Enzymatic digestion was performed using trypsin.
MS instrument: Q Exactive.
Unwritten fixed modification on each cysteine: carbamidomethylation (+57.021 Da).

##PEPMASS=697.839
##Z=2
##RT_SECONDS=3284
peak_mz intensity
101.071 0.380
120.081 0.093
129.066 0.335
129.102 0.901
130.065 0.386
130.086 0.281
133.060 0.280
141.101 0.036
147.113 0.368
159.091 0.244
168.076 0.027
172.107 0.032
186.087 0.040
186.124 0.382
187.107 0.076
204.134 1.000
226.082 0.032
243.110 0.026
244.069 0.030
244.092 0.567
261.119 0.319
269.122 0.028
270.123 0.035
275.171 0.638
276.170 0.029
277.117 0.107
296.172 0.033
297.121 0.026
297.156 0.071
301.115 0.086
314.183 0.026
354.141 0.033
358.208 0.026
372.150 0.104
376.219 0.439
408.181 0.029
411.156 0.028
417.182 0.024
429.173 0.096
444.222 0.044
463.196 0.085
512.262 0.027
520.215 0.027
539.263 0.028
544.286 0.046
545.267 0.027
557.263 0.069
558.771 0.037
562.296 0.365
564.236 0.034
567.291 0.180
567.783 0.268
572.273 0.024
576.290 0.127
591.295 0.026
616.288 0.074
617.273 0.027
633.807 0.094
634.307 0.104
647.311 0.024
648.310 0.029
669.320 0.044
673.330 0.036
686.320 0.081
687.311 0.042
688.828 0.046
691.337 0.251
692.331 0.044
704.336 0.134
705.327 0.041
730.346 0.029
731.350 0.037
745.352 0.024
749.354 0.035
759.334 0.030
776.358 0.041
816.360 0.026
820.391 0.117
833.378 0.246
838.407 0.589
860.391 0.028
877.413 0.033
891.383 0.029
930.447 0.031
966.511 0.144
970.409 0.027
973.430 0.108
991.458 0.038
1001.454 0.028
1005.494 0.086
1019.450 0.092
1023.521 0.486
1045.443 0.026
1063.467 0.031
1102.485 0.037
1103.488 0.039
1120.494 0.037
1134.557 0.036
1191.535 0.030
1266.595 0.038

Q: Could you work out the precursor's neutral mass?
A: With 1.00728 as the proton mass, (m/z − 1.00728) × 2 = 1393.663 Da.

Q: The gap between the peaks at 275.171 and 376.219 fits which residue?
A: Peak-to-peak difference 101.048; matches threonine (T), residue mass 101.048.

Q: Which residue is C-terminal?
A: Lysine, symbol K.

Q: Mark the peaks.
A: 147.113 y1 | 204.134 y2 | 275.171 y3 | 376.219 y4 | 562.296 y5 | 691.337 y6 | 838.407 y7 | 966.511 y8 | 1023.521 y9 | 512.262 y9++ | 576.290 y10++ | 1266.595 y11 | 633.807 y11++ | 669.320 y12++ | 129.066 b2 | 244.092 b3 | 372.150 b4 | 429.173 b5 | 557.263 b6 | 704.336 b7 | 833.378 b8 | 1019.450 b9 | 1120.494 b10 | 1191.535 b11 | 129.102 y1-H2O | 130.086 y1-NH3 | 186.124 y2-H2O | 187.107 y2-NH3 | 358.208 y4-H2O | 544.286 y5-H2O | 545.267 y5-NH3 | 673.330 y6-H2O | 820.391 y7-H2O | 1134.557 y10-NH3 | 567.291 y10-H2O++ | 567.783 y10-NH3++ | 226.082 b3-H2O | 354.141 b4-H2O | 411.156 b5-H2O | 539.263 b6-H2O | 686.320 b7-H2O | 687.311 b7-NH3 | 816.360 b8-NH3 | 408.181 b8-H2O++ | 1001.454 b9-H2O | 1102.485 b10-H2O | 1103.488 b10-NH3 | 101.071 a2 | 991.458 a9 | 688.828 parent-H2O++ | 186.087 int QG | 276.170 int KF | 277.117 int FE | 301.115 int DQG | 314.183 int QGK | 463.196 int FEW | 591.295 int KFEW | 120.081 imm. F | 159.091 imm. W | 634.307 y11++ isotope

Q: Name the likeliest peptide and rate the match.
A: GADQGKFEWTAGK (confidence 0.99)